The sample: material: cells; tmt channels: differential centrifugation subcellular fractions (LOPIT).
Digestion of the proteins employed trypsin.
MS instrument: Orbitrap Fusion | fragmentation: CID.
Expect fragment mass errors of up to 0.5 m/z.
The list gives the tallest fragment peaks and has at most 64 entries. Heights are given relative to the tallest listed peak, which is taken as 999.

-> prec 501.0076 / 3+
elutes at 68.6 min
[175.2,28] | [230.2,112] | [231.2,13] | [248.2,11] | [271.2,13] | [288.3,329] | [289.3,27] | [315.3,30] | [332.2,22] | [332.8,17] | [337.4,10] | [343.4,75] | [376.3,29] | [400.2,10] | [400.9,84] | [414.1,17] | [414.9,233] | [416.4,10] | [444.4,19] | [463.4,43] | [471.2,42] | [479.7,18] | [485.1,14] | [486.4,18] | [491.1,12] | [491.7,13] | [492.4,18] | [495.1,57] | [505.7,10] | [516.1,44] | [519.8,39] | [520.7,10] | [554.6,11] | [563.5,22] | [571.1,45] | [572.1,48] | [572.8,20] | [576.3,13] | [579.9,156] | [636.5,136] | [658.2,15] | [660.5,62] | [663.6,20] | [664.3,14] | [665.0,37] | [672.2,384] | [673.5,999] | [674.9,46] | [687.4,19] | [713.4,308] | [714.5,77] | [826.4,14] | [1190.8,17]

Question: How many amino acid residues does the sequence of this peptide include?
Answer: 7 residues long.

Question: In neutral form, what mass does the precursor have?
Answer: It is 1500.001 Da, since (m/z − 1.00728) × 3 gives that value.

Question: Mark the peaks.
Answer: 376.3 y1 +K[TMT6plex], 673.5 y4 +PLS, 516.1 y5^2 +K[TMT6plex], 579.9 y6^2 +Q, 343.4 b1 +[TMT6plex]-I, 414.9 b3^2 +QK[TMT6plex], 519.8 b5^2 +PL, 563.5 b6^2 +S, 571.1 y6-18^2, 315.3 a1, 495.1 precursor-18^3

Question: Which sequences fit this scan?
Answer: [TMT6plex]-IQK[TMT6plex]PLSK[TMT6plex]
Probability correct: 0.99

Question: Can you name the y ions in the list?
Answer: y1, y4, y5 and y6.

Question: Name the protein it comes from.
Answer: Dynein heavy chain 17 (PAPYR_7802, A0ABQ8UEL3), residues 1893 to 1899.

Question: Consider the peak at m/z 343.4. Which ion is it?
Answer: The peak at m/z 343.4 comes from b1, that is, the first residue (I), charge 1+.

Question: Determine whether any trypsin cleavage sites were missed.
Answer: Count: 0.